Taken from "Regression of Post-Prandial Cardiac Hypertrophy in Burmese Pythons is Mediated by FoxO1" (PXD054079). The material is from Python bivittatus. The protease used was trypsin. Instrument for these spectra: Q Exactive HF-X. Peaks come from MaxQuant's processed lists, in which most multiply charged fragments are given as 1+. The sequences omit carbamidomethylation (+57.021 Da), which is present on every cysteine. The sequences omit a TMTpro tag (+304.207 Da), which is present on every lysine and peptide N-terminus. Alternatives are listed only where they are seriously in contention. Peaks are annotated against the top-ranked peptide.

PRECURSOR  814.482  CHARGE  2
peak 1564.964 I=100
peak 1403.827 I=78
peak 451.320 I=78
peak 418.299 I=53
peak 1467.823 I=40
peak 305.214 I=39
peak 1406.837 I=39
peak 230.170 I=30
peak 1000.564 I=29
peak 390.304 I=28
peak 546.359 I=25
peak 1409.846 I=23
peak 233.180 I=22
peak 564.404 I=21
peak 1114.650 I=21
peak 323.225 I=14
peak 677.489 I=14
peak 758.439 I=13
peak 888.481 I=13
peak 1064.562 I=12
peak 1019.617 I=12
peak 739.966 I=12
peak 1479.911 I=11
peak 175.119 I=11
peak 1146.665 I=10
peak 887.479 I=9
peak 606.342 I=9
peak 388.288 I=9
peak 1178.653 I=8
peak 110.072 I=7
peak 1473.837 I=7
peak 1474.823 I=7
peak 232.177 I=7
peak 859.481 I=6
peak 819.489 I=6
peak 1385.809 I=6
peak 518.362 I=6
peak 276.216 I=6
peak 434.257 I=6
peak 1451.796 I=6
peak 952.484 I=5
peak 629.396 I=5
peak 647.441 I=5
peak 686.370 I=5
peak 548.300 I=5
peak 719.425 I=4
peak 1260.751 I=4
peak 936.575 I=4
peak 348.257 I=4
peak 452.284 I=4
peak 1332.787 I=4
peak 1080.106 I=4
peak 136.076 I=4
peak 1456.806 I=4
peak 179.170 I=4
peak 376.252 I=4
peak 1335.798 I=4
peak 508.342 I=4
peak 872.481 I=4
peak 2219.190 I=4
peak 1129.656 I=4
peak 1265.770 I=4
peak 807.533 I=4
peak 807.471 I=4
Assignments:
y1 451.32
y2 564.40
y3 677.49
b1 418.30
b2 546.36
b6 1064.56
y7-CH4SO 1146.67
b3-CH4SO 629.40
b4-CH4SO 758.44
b5-CH4SO 887.48
b6-CH4SO 1000.56
a1 390.30
a2 518.36
tag ion 305.21
Proposed peptide: IQM(+15.99)EELIK
Estimated confidence: 0.99
Monoisotopic mass: 1626.9512 Da
Bond coverage: 5 of 7
Protein: Plectin isoform X1 (LOC103048428, A0A9F3QTW4)
Protein's organism: Python bivittatus
Observed mass: 1626.949 Da
Order not shown by the fragments: M3-E5